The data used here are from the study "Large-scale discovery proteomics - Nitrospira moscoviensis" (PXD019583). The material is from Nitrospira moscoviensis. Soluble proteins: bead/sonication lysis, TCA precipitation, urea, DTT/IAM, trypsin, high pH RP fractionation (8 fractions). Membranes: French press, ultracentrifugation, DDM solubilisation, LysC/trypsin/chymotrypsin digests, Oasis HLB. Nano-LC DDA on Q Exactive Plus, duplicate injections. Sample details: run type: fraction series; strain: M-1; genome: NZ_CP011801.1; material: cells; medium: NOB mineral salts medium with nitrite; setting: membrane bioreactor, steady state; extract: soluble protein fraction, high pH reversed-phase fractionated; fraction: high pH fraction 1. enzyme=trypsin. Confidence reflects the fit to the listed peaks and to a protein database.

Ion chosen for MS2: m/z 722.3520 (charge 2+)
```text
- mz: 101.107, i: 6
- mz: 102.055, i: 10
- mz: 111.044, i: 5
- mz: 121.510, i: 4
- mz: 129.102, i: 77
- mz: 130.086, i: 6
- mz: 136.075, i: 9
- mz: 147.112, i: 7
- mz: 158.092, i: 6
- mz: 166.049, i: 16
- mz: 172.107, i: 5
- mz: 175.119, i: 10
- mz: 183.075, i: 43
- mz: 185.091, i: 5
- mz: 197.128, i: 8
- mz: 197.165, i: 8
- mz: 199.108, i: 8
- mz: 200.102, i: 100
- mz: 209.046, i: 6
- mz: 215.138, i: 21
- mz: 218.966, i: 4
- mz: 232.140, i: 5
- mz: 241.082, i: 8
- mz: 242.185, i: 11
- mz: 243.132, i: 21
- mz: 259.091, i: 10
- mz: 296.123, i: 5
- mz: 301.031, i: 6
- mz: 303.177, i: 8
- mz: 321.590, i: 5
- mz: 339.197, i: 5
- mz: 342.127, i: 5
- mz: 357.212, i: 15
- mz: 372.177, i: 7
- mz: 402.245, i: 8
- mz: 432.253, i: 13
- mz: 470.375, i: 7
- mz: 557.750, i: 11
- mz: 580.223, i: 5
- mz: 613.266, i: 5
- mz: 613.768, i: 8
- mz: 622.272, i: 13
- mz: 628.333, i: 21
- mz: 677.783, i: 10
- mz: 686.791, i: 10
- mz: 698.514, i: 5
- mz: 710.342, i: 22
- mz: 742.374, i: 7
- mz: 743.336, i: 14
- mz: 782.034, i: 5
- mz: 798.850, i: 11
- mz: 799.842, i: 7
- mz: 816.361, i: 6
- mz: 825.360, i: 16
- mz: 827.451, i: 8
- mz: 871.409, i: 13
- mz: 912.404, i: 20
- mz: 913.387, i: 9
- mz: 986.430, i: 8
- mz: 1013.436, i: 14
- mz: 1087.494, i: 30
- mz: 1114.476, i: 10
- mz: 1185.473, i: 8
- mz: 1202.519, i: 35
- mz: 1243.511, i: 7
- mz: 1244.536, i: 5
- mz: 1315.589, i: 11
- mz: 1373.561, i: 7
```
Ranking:
1. KLN(deam)TDENPEVAGR 99%
Monoisotopic mass: 1442.7001 Da
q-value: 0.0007
From protein: Thioredoxin (trxA, A0A0K2GBA9)
Organism: Nitrospira moscoviensis
Ions assigned:
| m/z | ion |
|---|---|
| 1202.519 | y11 |
| 1087.494 | y10 |
| 628.333 | y6 |
| 357.212 | b3 |
| 871.409 | y8 |
| 1315.589 | y12 |
| 242.185 | b2 |
| 102.055 | Imm-E |
| 175.119 | y1 |
| 402.245 | y4 |
| 303.177 | y3 |
| 742.374 | y7 |
| 158.092 | y1-NH3 |
| 101.107 | a1 |
| 816.361 | b7 |
| 232.140 | y2 |
| 339.197 | b3-H2O |